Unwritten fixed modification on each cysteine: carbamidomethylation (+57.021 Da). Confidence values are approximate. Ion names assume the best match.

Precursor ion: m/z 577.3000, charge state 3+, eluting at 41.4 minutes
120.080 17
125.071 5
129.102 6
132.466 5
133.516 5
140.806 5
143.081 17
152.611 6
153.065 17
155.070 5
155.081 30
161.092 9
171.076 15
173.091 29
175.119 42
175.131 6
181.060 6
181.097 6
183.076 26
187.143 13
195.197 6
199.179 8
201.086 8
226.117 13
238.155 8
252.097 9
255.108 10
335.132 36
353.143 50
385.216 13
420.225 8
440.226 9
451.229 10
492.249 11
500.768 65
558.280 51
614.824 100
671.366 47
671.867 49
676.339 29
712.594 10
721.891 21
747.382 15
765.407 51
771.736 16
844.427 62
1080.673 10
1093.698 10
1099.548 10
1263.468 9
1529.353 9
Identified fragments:
y1 +R 175.119
y3 +FE 451.229
y3++ 226.117
y5 +PQ 676.339
y6 +A 747.382
y7 +P 844.427
y8++ +R 500.768
y9++ +D 558.280
y10++ +I 614.824
y11++ +L 671.366
y12++ +T 721.891
y13++ +S 765.407
b2 +EA 201.086
y8-NH3++ 492.249
b2-H2O 183.076
a2 173.091
internal-IDR 385.216
internal-DRPA 440.226
immonium F 120.080
y11++ isotope 671.867
Peptide: EASTLIDRPAPQFER
Chance of being right: 0.99
Modifications: none | Molecular formula: C75H120N22O25 | Calculated monoisotopic mass: 1728.8795 Da | Error: -0.8 ppm | Bonds covered: 11 of 14 | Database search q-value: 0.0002 | Species: Mus musculus | Precursor neutral mass: 1728.878 Da | Residues whose order the peaks leave open: E1-A2, P11-Q12, F13-E14

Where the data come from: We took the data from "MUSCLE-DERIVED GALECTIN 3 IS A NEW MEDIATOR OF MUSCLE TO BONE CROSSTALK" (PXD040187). The sample is from Mus musculus. The study asks whether galectin-3 released by differentiating or mechanically strained muscle cells acts as a myokine that impairs osteoblast differentiation. Proteomics covered secretomes of differentiating C2C12 myoblasts and lysates of MC-3T3 osteoblast progenitors differentiated for 0 or 3 days with or without recombinant galectin-3. Digested with trypsin. Measurements were performed with Q Exactive as the instrument.